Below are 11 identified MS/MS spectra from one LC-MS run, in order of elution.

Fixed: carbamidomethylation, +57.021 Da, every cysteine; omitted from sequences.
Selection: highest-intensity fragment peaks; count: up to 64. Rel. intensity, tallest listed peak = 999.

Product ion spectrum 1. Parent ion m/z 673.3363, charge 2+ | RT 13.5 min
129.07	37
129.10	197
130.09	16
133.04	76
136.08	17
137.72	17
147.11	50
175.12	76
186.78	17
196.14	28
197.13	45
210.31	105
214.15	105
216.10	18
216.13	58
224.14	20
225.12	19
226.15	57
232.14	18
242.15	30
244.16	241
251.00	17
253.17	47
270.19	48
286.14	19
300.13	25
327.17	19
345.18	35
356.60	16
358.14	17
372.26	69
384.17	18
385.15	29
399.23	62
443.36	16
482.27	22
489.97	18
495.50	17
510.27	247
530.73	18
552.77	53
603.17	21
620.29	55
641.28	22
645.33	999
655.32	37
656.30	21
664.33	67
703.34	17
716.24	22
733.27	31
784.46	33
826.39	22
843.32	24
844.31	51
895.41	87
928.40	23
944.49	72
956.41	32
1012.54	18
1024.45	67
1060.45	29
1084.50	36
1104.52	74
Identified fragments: 129.10 = y1-H2O; 130.09 = y1-NH3; 133.04 = imm(C(cam)); 147.11 = y1; 214.15 = a2; 224.14 = b2-H2O; 225.12 = b2-NH3; 226.15 = y2-H2O; 242.15 = b2; 244.16 = y2; 300.13 = int. GNQ; 372.26 = y3; 384.17 = b3-H2O; 385.15 = b3-NH3; 552.77 = y9++; 664.33 = precursor-H2O++; 716.24 = b6-NH3; 733.27 = b6; 784.46 = y7; 843.32 = b7-H2O; 844.31 = b7-NH3; 944.49 = y8; 956.41 = b8-H2O; 1084.50 = b9-H2O; 1104.52 = y9
Ranked matches:
1. QICCGNQIKPK | strong, 90%
Chemical formula: C55H96N18O17S2 | Theoretical neutral mass: 1344.6642 Da | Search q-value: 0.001 | Measured neutral mass: 1344.658 Da

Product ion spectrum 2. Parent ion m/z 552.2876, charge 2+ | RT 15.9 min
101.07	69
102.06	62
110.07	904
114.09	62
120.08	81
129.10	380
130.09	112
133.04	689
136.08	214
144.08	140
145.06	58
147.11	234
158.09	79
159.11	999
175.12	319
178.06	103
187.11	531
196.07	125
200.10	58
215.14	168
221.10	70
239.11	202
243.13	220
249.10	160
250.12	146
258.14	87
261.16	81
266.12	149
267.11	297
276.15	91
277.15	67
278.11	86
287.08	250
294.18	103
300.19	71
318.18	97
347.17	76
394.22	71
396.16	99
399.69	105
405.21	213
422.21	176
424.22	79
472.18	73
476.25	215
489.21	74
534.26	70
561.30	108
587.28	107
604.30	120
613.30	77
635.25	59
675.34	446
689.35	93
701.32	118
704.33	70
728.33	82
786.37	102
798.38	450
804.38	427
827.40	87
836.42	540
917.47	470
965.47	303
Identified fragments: 101.07 = imm(Q); 102.06 = imm(E); 129.10 = y1-H2O; 130.09 = y1-NH3; 147.11 = y1; 159.11 = a2; 187.11 = b2; 261.16 = y2; 300.19 = b3; 318.18 = y3; 405.21 = y4; 476.25 = y5; 587.28 = y6-NH3; 604.30 = y6; 675.34 = y7; 786.37 = y8-H2O; 804.38 = y8; 917.47 = y9
Ranked matches:
1. SVLEAQASGNK | very strong, 99%
Chemical formula: C45H78N14O18 | Theoretical neutral mass: 1102.5619 Da | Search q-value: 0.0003 | Measured neutral mass: 1102.561 Da
Probable second peptide in the scan: HEFQAEVSR, 2+, precursor 551.77. Ions: 175.12 = y1; 267.11 = b2; 561.30 = y5; 689.35 = y6; 836.42 = y7; 965.47 = y8

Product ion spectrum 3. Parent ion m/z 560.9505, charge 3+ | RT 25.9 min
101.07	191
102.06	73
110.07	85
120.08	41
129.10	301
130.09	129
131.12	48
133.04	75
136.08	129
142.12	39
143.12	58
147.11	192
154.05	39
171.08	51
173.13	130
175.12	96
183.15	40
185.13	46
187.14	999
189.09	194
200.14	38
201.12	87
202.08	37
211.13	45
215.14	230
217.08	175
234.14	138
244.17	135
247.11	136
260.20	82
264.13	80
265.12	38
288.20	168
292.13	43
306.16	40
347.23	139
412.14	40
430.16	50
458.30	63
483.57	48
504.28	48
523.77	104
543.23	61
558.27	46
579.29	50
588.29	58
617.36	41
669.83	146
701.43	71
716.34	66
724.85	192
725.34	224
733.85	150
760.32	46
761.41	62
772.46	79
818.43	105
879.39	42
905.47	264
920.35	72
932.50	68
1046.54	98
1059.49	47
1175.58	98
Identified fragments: 101.07 = imm(Q); 102.06 = imm(E); 129.10 = y1-H2O; 130.09 = y1-NH3; 133.04 = imm(C(cam)); 136.08 = imm(Y); 147.11 = y1; 187.14 = a2; 215.14 = b2; 260.20 = y2; 264.13 = int. QY-CO; 292.13 = int. QY; 458.30 = y4; 523.77 = y9++; 579.29 = y10-H2O++; 588.29 = y10++; 669.83 = y11++; 701.43 = y6; 724.85 = y12-H2O++; 725.34 = y12-NH3++; 733.85 = y12++; 772.46 = y7; 932.50 = y8; 1046.54 = y9; 1175.58 = y10
Ranked matches:
1. TIQYENCASRPTIK | very strong, 99%
Chemical formula: C71H117N21O24S | Theoretical neutral mass: 1679.8301 Da | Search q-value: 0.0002 | Measured neutral mass: 1679.830 Da

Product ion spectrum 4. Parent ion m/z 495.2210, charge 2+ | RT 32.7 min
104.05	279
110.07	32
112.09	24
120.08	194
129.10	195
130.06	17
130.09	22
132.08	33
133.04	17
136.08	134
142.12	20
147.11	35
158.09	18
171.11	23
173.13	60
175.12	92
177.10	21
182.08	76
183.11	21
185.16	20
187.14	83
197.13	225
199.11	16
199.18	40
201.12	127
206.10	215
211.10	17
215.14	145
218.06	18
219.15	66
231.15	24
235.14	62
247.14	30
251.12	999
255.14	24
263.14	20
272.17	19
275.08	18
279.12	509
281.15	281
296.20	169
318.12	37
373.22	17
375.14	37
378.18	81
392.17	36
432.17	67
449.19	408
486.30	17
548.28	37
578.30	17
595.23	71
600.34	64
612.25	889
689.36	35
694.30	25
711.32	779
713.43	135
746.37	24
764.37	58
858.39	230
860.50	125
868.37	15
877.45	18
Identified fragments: 104.05 = imm(M); 112.09 = imm(R-NH3); 120.08 = imm(F); 133.04 = imm(C(cam)); 136.08 = imm(Y); 158.09 = y1-NH3; 175.12 = y1; 218.06 = int. GC; 219.15 = int. FV-CO; 235.14 = int. VY-CO; 247.14 = int. FV; 251.12 = a2; 263.14 = int. VY; 275.08 = int. GGC; 279.12 = b2; 318.12 = y2-NH3; 375.14 = y3-NH3; 378.18 = b3; 392.17 = y3; 432.17 = y4-NH3; 449.19 = y4; 595.23 = y5-NH3; 612.25 = y5; 694.30 = y6-NH3; 711.32 = y6; 858.39 = y7
Ranked matches:
1. MFVYGGCR | very strong, 99%
Chemical formula: C43H64N12O11S2 | Theoretical neutral mass: 988.4259 Da | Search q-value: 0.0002 | Measured neutral mass: 988.427 Da

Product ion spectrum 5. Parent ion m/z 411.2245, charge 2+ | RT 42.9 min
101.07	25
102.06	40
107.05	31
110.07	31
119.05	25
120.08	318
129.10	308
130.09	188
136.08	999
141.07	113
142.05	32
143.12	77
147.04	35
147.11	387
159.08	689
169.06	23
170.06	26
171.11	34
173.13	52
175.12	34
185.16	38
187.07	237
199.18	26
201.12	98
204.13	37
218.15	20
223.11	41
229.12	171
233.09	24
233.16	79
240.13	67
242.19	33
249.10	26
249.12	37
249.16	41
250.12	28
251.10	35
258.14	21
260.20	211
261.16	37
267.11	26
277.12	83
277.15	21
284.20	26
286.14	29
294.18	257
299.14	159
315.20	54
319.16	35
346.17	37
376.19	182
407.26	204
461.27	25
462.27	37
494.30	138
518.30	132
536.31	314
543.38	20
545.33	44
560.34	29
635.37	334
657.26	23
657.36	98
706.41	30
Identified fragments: 102.06 = imm(E); 120.08 = imm(F); 129.10 = y1-H2O; 130.09 = y1-NH3; 143.12 = int. AV-CO; 147.11 = y1; 159.08 = a2; 169.06 = b2-H2O; 171.11 = int. AV; 187.07 = b2; 201.12 = int. VE-CO; 229.12 = int. VE; 233.16 = int. FL-CO; 242.19 = y2-H2O; 249.12 = int. EF-CO; 258.14 = a3; 260.20 = y2; 261.16 = int. FL; 277.12 = int. EF; 286.14 = b3; 376.19 = int. VEF; 407.26 = y3; 518.30 = y4-H2O; 536.31 = y4; 635.37 = y5; 706.41 = y6
Ranked matches:
1. DAVEFLK | very strong, 99%
Chemical formula: C38H60N8O12 | Theoretical neutral mass: 820.4331 Da | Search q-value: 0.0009 | Measured neutral mass: 820.434 Da

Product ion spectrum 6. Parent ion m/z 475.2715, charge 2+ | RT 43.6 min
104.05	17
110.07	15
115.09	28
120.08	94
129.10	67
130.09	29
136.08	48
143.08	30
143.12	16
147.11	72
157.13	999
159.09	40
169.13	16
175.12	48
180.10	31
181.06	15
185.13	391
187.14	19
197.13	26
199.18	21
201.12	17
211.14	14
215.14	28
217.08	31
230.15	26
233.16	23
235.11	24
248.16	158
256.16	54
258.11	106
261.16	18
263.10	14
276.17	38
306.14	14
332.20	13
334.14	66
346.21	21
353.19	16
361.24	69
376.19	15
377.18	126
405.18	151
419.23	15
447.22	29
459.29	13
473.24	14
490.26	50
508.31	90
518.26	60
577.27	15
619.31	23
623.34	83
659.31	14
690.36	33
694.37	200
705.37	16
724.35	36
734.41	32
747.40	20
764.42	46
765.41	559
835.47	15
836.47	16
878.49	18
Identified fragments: 115.09 = int. AA-CO; 120.08 = imm(F); 129.10 = y1-H2O; 130.09 = y1-NH3; 143.08 = int. AA; 147.11 = y1; 157.13 = a2; 185.13 = b2; 187.14 = int. IT-CO; 197.13 = int. IT-H2O; 215.14 = int. IT; 230.15 = y2-H2O; 233.16 = int. FI-CO; 235.11 = int. DF-CO; 248.16 = y2; 256.16 = b3; 258.11 = int. AAD; 261.16 = int. FI; 263.10 = int. DF; 334.14 = int. ADF; 361.24 = y3; 376.19 = int. DFI; 405.18 = int. AADF; 447.22 = int. ADFI; 508.31 = y4; 623.34 = y5; 694.37 = y6; 747.40 = y7-H2O; 765.41 = y7; 878.49 = y8
Ranked matches:
1. ALAADFITK | very strong, 99%
Chemical formula: C44H72N10O13 | Theoretical neutral mass: 948.5280 Da | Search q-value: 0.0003 | Measured neutral mass: 948.528 Da

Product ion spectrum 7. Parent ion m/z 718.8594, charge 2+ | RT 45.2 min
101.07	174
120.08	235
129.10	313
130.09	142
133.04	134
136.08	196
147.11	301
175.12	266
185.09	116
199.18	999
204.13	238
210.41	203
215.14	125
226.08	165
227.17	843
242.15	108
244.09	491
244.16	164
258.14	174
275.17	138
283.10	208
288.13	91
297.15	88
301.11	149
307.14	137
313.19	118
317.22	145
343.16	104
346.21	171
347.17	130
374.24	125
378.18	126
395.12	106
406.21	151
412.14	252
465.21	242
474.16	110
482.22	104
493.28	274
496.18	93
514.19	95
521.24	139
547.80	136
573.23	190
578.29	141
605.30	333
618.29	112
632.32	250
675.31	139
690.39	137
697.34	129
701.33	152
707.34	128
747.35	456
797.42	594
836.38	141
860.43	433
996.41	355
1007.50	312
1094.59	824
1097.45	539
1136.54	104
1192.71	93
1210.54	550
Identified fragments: 129.10 = y1-H2O; 130.09 = y1-NH3; 133.04 = imm(C(cam)); 147.11 = y1; 199.18 = a2; 227.17 = b2; 307.14 = y2; 378.18 = y3; 465.21 = y4; 578.29 = y5; 707.34 = y6; 836.38 = y7; 996.41 = y8; 1097.45 = y9; 1210.54 = y10
Ranked matches:
1. IILTCEELSACK | very strong, 99%
Chemical formula: C60H105N15O21S2 | Theoretical neutral mass: 1435.7051 Da | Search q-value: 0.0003 | Measured neutral mass: 1435.704 Da
Probable second peptide in the scan: EGNEFIDGEELGK, 2+, precursor 718.83. Ions: 204.13 = y2; 301.11 = b3; 317.22 = y3; 632.32 = y6; 747.35 = y7; 860.43 = y8; 1007.50 = y9; 1136.54 = y10

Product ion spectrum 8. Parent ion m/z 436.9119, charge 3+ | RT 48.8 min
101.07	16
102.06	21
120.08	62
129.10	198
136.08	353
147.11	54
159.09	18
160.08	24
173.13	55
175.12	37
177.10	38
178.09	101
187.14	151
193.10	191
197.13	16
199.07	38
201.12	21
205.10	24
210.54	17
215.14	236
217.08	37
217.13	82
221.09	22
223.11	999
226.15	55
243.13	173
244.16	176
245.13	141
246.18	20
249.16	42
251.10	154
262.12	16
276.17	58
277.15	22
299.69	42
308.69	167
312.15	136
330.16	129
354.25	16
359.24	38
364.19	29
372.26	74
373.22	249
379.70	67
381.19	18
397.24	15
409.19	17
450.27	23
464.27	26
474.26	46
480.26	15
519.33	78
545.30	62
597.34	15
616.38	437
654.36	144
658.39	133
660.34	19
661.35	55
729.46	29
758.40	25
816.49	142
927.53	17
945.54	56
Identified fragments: 102.06 = imm(E); 120.08 = imm(F); 129.10 = y1-H2O; 136.08 = imm(Y); 147.11 = y1; 173.13 = int. SL-CO; 199.07 = int. ES-H2O; 201.12 = int. SL; 215.14 = int. LE-CO; 217.08 = int. ES; 217.13 = int. PF-CO; 223.11 = a2; 226.15 = y2-H2O; 243.13 = int. LE; 244.16 = y2; 245.13 = int. PF; 249.16 = int. YL-CO; 251.10 = b2; 276.17 = int. FK; 277.15 = int. YL; 308.69 = y5++; 312.15 = int. LES-H2O; 330.16 = int. LES; 354.25 = y3-H2O; 364.19 = b3; 372.26 = y3; 373.22 = int. PFK; 464.27 = y8-H2O++; 519.33 = y4; 616.38 = y5; 729.46 = y6; 816.49 = y7; 927.53 = y8-H2O; 945.54 = y8
Ranked matches:
1. SYLESLPFKPK | very strong, 99%
Chemical formula: C63H97N13O17 | Theoretical neutral mass: 1307.7125 Da | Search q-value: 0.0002 | Measured neutral mass: 1307.714 Da

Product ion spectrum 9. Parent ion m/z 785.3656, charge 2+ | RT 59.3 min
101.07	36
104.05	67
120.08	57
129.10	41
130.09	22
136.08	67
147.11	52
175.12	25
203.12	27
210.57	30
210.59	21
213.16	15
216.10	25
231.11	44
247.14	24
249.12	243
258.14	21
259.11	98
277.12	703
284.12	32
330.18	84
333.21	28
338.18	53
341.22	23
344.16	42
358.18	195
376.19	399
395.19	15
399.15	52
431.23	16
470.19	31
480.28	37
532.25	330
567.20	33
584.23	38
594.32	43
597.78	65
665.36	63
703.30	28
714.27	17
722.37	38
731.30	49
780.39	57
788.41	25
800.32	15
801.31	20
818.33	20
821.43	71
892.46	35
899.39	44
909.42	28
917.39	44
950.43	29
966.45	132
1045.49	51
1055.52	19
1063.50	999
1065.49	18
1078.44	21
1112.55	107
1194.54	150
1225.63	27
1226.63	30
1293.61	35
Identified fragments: 104.05 = imm(M); 120.08 = imm(F); 129.10 = y1-H2O; 130.09 = y1-NH3; 147.11 = y1; 247.14 = int. FV; 249.12 = a2; 259.11 = b2-H2O; 277.12 = b2; 284.12 = int. PGE; 333.21 = y3; 358.18 = b3-H2O; 376.19 = b3; 399.15 = int. PGED; 470.19 = int. PGEDA; 480.28 = y4; 532.25 = y10++; 584.23 = int. PGEDAN; 594.32 = y5; 597.78 = y11++; 665.36 = y6; 780.39 = y7; 909.42 = y8; 966.45 = y9; 1045.49 = y10-H2O; 1063.50 = y10; 1194.54 = y11; 1293.61 = y12
Ranked matches:
1. EFVMPGEDANFSVK | very strong, 99%
Chemical formula: C70H104N16O23S | Theoretical neutral mass: 1568.7181 Da | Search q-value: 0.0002 | Measured neutral mass: 1568.717 Da

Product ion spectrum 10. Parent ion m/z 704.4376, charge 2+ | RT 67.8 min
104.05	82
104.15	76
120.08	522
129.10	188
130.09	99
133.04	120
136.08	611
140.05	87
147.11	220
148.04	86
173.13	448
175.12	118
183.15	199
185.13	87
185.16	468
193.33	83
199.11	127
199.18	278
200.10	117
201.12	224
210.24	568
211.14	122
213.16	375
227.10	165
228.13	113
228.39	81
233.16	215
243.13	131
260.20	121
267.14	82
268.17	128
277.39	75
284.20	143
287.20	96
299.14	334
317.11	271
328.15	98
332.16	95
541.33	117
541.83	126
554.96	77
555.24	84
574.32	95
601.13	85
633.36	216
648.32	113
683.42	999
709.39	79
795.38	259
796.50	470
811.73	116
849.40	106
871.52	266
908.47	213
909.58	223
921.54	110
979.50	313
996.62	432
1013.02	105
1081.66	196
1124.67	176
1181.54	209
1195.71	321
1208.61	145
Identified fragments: 175.12 = y1; 185.16 = a2; 213.16 = b2; 268.17 = int. IPG; 284.20 = b3; 683.42 = y6; 796.50 = y7; 909.58 = y8; 996.62 = y9; 1124.67 = y10; 1195.71 = y11
Ranked matches:
1. VIAQSIIPGILQR | very strong, 99%
Chemical formula: C64H114N18O17 | Theoretical neutral mass: 1406.8609 Da | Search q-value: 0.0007 | Measured neutral mass: 1406.861 Da

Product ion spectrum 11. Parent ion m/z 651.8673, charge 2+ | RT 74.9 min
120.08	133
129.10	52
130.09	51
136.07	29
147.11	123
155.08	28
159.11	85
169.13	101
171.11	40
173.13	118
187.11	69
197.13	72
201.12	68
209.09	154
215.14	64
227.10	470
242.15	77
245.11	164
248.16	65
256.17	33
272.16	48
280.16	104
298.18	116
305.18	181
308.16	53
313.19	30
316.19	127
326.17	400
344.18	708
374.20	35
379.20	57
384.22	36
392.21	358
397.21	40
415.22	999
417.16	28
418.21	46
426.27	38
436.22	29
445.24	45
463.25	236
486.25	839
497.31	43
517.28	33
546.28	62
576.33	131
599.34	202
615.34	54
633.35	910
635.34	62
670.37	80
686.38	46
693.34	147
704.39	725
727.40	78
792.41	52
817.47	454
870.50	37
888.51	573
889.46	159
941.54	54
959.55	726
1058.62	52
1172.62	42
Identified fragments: 129.10 = y1-H2O; 130.09 = y1-NH3; 147.11 = y1; 171.11 = int. VA; 173.13 = int. TV-CO; 201.12 = int. TV; 227.10 = b2-H2O; 242.15 = int. VAA; 245.11 = b2; 248.16 = y2; 256.17 = int. AAL; 272.16 = int. TVA; 305.18 = y3; 313.19 = int. ALAG; 316.19 = a3; 326.17 = b3-H2O; 344.18 = b3; 374.20 = y4-H2O; 392.21 = y4; 397.21 = b4-H2O; 415.22 = b4; 445.24 = y5-H2O; 463.25 = y5; 486.25 = b5; 576.33 = y6; 599.34 = b6; 615.34 = y7-H2O; 633.35 = y7; 670.37 = b7; 686.38 = y8-H2O; 704.39 = y8; 727.40 = b8; 817.47 = y9; 870.50 = y10-H2O; 888.51 = y10; 941.54 = y11-H2O; 959.55 = y11; 1058.62 = y12
Ranked matches:
1. [Acetyl]-TTVAALAGLASGTK | very strong, 99%
Chemical formula: C56H99N15O20 | Theoretical neutral mass: 1301.7191 Da | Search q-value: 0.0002 | Measured neutral mass: 1301.720 Da

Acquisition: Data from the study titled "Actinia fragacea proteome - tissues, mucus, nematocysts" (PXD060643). organism=Actinia fragacea. The digest was prepared with trypsin. Which instrument? Q Exactive HF.